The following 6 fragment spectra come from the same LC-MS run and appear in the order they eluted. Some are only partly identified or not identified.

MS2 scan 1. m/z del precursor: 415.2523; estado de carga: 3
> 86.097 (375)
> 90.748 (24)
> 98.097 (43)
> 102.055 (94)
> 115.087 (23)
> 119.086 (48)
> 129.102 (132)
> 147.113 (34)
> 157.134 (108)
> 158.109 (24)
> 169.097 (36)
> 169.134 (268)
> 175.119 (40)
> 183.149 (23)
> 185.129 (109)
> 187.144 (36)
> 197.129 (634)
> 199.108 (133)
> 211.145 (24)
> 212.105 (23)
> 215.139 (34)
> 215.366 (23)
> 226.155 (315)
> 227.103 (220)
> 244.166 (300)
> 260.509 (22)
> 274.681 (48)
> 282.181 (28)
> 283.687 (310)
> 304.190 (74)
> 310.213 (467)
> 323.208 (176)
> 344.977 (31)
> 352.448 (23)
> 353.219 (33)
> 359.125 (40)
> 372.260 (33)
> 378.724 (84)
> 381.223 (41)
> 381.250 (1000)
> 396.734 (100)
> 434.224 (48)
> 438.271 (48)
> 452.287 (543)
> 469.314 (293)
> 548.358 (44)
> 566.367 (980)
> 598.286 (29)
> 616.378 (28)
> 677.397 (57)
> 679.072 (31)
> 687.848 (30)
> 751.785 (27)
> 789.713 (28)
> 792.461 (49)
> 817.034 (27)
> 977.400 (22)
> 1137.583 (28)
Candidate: (+26.02)-VAIAAPEPPKPK - 90%
Backbone bonds with an ion: 9 of 11
Taxon: Synechocystis sp.
Measured neutral mass: 1242.735 Da
Annotation:
| m/z | ion |
|---|---|
| 147.113 | y1 |
| 244.166 | y2 |
| 372.260 | y3 |
| 469.314 | y4 |
| 566.367 | y5 |
| 283.687 | y5(2+) |
| 792.461 | y7 |
| 396.734 | y7(2+) |
| 197.129 | b2 |
| 310.213 | b3 |
| 381.250 | b4 |
| 452.287 | b5 |
| 129.102 | y1-H2O |
| 226.155 | y2-H2O |
| 677.397 | y6-H2O |
| 98.097 | a1 |
| 169.134 | a2 |
| 157.134 | int AI-CO |
| 169.097 | int AP |
| 185.129 | int AI |
| 199.108 | int PE-CO |
| 227.103 | int PE |
| 323.208 | int PPK |
| 353.219 | int IAAP |
| 86.097 | imm(L/I) |
| 102.055 | imm(E) |

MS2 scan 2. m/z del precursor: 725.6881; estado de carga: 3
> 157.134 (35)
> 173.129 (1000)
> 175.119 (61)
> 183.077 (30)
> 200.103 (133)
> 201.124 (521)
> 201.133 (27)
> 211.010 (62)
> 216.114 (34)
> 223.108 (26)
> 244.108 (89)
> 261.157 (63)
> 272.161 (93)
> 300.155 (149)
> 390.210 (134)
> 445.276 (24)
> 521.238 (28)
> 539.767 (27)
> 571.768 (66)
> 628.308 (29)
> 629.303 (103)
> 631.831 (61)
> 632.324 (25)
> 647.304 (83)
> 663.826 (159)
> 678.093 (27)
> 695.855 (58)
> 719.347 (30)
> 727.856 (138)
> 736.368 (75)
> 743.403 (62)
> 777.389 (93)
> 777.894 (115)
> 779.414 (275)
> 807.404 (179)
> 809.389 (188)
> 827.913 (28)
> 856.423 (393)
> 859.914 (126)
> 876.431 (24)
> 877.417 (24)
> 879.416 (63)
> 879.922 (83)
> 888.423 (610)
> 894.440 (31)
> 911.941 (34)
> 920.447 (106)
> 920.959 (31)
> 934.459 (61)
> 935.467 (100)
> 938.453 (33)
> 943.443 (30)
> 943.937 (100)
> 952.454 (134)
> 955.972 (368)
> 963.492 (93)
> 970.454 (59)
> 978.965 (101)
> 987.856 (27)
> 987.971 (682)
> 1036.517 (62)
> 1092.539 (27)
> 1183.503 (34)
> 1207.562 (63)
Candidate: TVAQGTYQAITM(+15.99)N(+0.98)GREVYR - 99%
Chemical formula: C92H147N27O32S
Backbone bonds with an ion: 13 of 18
Taxon: Synechocystis sp.
Measured neutral mass: 2174.042 Da
Annotation:
| m/z | ion |
|---|---|
| 175.119 | y1 |
| 779.414 | y6 |
| 390.210 | y6(2+) |
| 894.440 | y7 |
| 521.238 | y8(2+) |
| 571.768 | y9(2+) |
| 628.308 | y10(2+) |
| 663.826 | y11(2+) |
| 727.856 | y12(2+) |
| 809.389 | y13(2+) |
| 859.914 | y14(2+) |
| 888.423 | y15(2+) |
| 952.454 | y16(2+) |
| 987.971 | y17(2+) |
| 201.124 | b2 |
| 272.161 | b3 |
| 920.447 | b9 |
| 876.431 | y7-H2O |
| 877.417 | y7-NH3 |
| 539.767 | y9-CH4SO(2+) |
| 631.831 | y11-CH4SO(2+) |
| 695.855 | y12-CH4SO(2+) |
| 719.347 | y12-NH3(2+) |
| 777.389 | y13-CH4SO(2+) |
| 827.913 | y14-CH4SO(2+) |
| 856.423 | y15-CH4SO(2+) |
| 879.416 | y15-H2O(2+) |
| 943.443 | y16-H2O(2+) |
| 943.937 | y16-NH3(2+) |
| 955.972 | y17-CH4SO(2+) |
| 978.965 | y17-H2O(2+) |
| 173.129 | a2 |
| 200.103 | int AQ |
| 777.894 | y13-CH4SO(2+) 13C |
| 879.922 | y15-H2O(2+) 13C |

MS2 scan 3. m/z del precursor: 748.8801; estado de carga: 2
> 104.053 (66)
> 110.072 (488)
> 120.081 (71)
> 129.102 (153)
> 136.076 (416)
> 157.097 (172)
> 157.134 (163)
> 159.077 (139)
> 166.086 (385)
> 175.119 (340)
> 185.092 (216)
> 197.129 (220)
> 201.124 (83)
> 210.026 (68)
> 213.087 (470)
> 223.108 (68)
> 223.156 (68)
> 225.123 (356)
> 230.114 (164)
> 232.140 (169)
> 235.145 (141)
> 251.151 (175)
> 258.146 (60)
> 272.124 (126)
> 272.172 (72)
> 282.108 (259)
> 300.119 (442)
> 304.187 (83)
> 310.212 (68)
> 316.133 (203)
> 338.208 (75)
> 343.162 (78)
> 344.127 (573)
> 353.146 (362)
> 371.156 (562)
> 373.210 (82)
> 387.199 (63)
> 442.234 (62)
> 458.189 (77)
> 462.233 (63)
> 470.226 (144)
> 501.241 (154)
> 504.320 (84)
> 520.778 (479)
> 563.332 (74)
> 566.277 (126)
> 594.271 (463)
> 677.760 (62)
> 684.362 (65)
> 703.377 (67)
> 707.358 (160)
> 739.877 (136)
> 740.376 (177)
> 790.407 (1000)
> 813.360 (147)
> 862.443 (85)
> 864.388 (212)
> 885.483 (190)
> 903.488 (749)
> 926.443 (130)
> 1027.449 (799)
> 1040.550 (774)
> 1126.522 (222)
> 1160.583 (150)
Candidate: (+26.02)-EGMIHISQLTEGR - 85%
Backbone bonds with an ion: 9 of 12
Taxon: Synechocystis sp.
Measured neutral mass: 1495.746 Da
Annotation:
| m/z | ion |
|---|---|
| 175.119 | y1 |
| 232.140 | y2 |
| 462.233 | y4 |
| 703.377 | y6 |
| 790.407 | y7 |
| 903.488 | y8 |
| 1040.550 | y9 |
| 520.778 | y9(2+) |
| 213.087 | b2 |
| 344.127 | b3 |
| 594.271 | b5 |
| 707.358 | b6 |
| 885.483 | y8-H2O |
| 185.092 | a2 |
| 316.133 | a3 |
| 566.277 | a5 |
| 739.877 | p-H2O(2+) |
| 201.124 | int IS |
| 223.156 | int IH-CO |
| 251.151 | int IH |
| 104.053 | imm(M) |
| 110.072 | imm(H) |
| 740.376 | p-H2O(2+) 13C |

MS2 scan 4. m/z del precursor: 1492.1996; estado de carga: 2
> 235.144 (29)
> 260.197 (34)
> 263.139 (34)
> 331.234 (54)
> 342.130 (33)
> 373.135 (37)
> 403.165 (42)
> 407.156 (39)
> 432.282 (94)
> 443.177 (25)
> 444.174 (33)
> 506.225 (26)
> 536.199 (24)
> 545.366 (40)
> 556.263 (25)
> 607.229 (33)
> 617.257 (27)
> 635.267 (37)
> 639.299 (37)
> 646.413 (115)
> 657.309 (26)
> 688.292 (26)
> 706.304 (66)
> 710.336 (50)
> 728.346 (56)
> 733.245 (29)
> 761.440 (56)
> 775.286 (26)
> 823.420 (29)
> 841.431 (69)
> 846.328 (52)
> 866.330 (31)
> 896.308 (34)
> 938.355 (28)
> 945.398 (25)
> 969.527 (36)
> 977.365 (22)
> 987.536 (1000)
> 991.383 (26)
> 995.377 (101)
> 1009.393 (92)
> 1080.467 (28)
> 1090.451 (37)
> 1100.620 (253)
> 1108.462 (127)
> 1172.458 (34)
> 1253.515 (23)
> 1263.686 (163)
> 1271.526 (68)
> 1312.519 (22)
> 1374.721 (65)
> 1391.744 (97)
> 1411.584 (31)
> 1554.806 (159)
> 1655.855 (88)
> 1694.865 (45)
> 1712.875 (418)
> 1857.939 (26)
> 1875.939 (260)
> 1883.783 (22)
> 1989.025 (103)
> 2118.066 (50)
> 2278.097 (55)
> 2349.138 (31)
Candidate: no reliable match
Measured neutral mass: 2982.385 Da

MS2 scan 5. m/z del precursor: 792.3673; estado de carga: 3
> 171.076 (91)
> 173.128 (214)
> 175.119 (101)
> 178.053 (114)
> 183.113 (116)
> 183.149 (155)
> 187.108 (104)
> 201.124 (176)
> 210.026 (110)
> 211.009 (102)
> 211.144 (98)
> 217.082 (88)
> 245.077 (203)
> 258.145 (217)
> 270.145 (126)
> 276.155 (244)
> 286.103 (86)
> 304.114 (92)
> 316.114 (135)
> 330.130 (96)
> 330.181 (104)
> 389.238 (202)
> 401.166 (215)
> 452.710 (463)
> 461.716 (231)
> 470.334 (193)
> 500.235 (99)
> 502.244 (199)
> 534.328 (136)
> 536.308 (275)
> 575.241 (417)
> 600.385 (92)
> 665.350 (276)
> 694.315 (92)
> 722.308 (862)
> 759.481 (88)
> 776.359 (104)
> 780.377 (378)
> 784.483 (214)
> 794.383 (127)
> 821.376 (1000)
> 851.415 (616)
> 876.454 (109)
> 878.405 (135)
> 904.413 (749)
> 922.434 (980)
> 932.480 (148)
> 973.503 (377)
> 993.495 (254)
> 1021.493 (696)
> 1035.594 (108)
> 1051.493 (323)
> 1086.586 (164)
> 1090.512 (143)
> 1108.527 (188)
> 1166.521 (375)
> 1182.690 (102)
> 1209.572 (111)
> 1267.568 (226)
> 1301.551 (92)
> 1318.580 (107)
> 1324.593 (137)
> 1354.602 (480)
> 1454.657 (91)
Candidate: C(+39.99)RGFAFVTVSTDEAADEFIEK - 70%
Measured neutral mass: 2374.080 Da
Annotation:
| m/z | ion |
|---|---|
| 276.155 | y2 |
| 389.238 | y3 |
| 536.308 | y4 |
| 665.350 | y5 |
| 780.377 | y6 |
| 851.415 | y7 |
| 1051.493 | y9 |
| 1166.521 | y10 |
| 1267.568 | y11 |
| 1354.602 | y12 |
| 575.241 | b5 |
| 722.308 | b6 |
| 821.376 | b7 |
| 461.716 | b8(2+) |
| 1021.493 | b9 |
| 1108.527 | b10 |
| 1209.572 | b11 |
| 1324.593 | b12 |
| 258.145 | y2-H2O |
| 904.413 | b8-H2O |
| 452.710 | b8-H2O(2+) |
| 502.244 | b9-H2O(2+) |
| 1090.512 | b10-H2O |
| 694.315 | a6 |
| 993.495 | a9 |
| 173.128 | int VT-CO |
| 183.113 | int VT-H2O |
| 187.108 | int VS |
| 201.124 | int VT |
| 217.082 | int TD |
| 245.077 | int DE |
| 286.103 | int STD-H2O |
| 304.114 | int STD |
| 316.114 | int DEA |

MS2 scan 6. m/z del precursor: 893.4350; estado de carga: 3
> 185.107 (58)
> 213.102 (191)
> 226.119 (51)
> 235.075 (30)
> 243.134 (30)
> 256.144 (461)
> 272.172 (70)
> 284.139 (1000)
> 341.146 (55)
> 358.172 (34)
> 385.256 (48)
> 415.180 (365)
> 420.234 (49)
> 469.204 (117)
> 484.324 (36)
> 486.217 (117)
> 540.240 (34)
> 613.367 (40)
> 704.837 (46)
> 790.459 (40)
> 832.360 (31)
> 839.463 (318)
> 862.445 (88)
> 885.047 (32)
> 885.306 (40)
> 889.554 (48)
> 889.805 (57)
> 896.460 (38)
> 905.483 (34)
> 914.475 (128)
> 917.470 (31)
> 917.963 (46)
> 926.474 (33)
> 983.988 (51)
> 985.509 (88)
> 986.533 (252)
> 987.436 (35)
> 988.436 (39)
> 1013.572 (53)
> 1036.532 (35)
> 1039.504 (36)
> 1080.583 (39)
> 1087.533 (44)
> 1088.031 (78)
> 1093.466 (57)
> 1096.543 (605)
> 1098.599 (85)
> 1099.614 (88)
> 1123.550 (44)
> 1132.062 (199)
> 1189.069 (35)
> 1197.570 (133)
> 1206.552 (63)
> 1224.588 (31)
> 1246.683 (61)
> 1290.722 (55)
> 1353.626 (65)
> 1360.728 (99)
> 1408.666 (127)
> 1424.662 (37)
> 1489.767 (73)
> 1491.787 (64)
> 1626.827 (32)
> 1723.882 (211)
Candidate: TAVSQAN(+0.98)AGADVIAPSGMMDGFVQAIR - 35%
Measured neutral mass: 2677.283 Da
Annotation:
| m/z | ion |
|---|---|
| 790.459 | y7 |
| 905.483 | y8 |
| 1036.532 | y9 |
| 1224.588 | y11 |
| 1408.666 | y13 |
| 704.837 | y13(2+) |
| 1096.543 | y22(2+) |
| 987.436 | b11 |
| 1087.533 | y22-H2O(2+) |
| 1088.031 | y22-NH3(2+) |
| 988.436 | b11 13C |

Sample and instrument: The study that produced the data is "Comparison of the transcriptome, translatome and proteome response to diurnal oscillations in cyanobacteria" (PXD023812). Sample organism: Synechocystis sp. PCC 6803 substr. GT-I. Digested with trypsin. Mass spectrometer Q Exactive HF, fragmentation HCD.